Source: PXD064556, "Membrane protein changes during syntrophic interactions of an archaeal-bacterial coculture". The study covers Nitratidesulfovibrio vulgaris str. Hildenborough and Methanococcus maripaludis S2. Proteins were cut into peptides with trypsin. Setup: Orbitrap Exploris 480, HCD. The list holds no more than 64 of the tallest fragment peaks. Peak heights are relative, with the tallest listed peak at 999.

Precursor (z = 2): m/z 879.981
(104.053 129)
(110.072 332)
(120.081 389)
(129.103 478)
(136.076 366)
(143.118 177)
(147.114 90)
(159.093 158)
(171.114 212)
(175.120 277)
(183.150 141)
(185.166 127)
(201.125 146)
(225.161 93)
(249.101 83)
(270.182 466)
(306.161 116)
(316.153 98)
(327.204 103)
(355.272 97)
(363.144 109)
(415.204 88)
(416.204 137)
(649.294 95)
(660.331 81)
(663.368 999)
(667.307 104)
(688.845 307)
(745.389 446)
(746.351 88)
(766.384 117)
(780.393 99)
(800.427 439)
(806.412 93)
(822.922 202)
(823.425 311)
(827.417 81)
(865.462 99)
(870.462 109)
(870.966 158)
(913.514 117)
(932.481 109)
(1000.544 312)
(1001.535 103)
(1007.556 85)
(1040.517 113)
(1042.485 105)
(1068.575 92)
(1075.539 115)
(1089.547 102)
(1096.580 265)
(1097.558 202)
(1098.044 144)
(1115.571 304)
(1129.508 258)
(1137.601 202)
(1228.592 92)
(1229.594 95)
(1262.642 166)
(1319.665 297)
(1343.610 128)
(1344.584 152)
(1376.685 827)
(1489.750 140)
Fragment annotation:
663.368 → y5
1376.685 → y12
270.182 → b3
745.389 → y13(2+)
800.427 → y6
120.081 → F immonium
110.072 → H immonium
1000.544 → y8
823.425 → y15(2+)
688.845 → y12(2+)
1115.571 → y9
1319.665 → y11
175.120 → y1
1096.580 → b11
171.114 → b2
1097.558 → y9-18
143.118 → a2
1262.642 → y10
870.966 → precursor-18(2+)
201.125 → int. SL
104.053 → M immonium
913.514 → y7
306.161 → y2
327.204 → int. GVIG
316.153 → int. DSL
660.331 → y11(2+)
Possible identities:
1) LGVIGGFDSLHPFIMR | very high, 99%
Monoisotopic mass: 1757.9287 Da; Share of listed intensity explained: 60%; Protein: ABC transporter, periplasmic substrate-binding protein (DVU_2384, Q729G7); Residues: 71-86; Protein's organism: Nitratidesulfovibrio vulgaris; Observed mass: 1757.947 Da; Residues whose order the peaks leave open: P12-I14